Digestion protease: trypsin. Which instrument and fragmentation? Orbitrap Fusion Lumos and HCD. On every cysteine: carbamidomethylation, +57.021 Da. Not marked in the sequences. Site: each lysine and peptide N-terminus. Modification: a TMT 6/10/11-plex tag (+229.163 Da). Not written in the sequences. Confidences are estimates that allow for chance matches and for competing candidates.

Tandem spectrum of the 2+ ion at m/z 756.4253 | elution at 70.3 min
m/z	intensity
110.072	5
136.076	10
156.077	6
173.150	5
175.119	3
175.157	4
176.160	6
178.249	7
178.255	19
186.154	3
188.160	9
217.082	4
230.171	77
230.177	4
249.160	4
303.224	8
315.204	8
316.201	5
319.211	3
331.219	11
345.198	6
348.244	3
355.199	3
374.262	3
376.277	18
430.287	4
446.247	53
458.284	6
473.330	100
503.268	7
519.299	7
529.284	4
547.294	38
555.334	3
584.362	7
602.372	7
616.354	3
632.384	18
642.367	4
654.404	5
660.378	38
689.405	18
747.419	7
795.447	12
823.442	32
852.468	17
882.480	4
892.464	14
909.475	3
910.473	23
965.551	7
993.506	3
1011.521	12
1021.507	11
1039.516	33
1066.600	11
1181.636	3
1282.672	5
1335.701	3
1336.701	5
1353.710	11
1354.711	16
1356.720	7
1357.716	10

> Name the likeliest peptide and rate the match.
TDTLYSEPK
ID confidence: near certain, 99%

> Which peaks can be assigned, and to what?
immonium Y: 136.076
internal DT: 217.082
intact tag: 230.171
a(1): 303.224
b(1): 331.219
y(1): 376.277
b(2): 446.247
y(2): 473.330
a(3): 519.299
b(3)-H2O: 529.284
b(3): 547.294
y(3)-H2O: 584.362
y(3): 602.372
a(4): 632.384
b(4)-H2O: 642.367
b(4): 660.378
y(4): 689.405
precursor-H2O²⁺: 747.419
a(5): 795.447
b(5): 823.442
y(5): 852.468
a(6): 882.480
b(6)-H2O: 892.464
b(6): 910.473
y(6): 965.551
a(7): 1011.521
b(7)-H2O: 1021.507
b(7): 1039.516
y(7): 1066.600
y(8): 1181.636

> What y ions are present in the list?
y1, y2, y3, y4, y5, y6, y7 and y8.

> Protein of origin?
Ribonuclease M5 (rnmV, B8FY37), residues 115 to 123.

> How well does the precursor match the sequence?
The mass error is +5.0 ppm, as the calculated m/z is 756.4215.